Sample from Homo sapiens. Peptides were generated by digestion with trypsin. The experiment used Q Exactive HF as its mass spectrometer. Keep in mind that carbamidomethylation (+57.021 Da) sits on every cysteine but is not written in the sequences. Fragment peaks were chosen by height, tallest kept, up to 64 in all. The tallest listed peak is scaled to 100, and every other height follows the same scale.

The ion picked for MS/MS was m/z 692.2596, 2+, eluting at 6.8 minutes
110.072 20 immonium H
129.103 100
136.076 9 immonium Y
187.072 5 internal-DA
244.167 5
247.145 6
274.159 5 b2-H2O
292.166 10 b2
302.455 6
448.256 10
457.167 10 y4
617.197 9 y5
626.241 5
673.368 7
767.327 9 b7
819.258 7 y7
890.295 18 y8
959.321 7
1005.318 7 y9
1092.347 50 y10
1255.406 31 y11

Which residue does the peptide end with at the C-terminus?
It is aspartate (D).

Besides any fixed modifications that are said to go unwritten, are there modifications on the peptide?
Negative.

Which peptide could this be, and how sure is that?
KYSDASDCHGED - 99%